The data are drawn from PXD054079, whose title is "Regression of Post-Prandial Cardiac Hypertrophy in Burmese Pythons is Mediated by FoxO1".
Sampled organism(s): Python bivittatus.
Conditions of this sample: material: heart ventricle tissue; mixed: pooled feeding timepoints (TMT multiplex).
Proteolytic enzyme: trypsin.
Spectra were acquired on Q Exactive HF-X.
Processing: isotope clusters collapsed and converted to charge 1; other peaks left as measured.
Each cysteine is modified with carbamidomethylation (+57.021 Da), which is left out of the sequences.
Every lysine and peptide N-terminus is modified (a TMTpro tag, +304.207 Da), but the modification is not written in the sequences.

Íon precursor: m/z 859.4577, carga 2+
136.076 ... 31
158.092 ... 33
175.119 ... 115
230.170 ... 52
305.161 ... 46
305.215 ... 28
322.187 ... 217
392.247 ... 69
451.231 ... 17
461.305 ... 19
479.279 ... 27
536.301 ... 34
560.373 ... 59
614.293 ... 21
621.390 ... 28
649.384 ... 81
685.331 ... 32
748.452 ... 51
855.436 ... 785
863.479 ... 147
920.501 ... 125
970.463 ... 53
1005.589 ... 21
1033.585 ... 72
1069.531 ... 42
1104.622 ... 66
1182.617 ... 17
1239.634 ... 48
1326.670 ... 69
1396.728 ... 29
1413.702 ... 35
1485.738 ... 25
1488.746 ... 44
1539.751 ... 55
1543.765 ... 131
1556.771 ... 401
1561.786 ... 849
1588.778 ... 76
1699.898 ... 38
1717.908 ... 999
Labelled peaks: {"prec": 1717.908, "y(7)": 855.436, "y(2)": 322.187, "b(6)": 863.479, "b(7)": 920.501, "y(1)": 175.119, "b(4)": 649.384, "b(8)": 1033.585, "b(1)": 392.247, "y(12)": 1326.670, "b(9)": 1104.622, "y(8)": 970.463, "b(5)": 748.452, "y(11)": 1239.634, "y(2)-NH3": 305.161, "y(9)": 1069.531, "b(3)": 536.301, "y(1)-NH3": 158.092, "y(5)": 685.331, "imm(Y)": 136.076, "b(11)": 1396.728, "a(4)": 621.390, "tag ion": 305.215, "b(2)": 479.279, "y(4)": 614.293, "a(8)": 1005.589, "y(3)": 451.231, "y(10)": 1182.617}
Putative peptide: SSGLVDGIAYEFR
Assignment confidence: firm
Chemical formula: C71[13C]7H121N17[15N]2O24; Calculated monoisotopic mass: 1716.9007 Da; Observed mass: 1716.901 Da; Order not fixed by the main ion series: none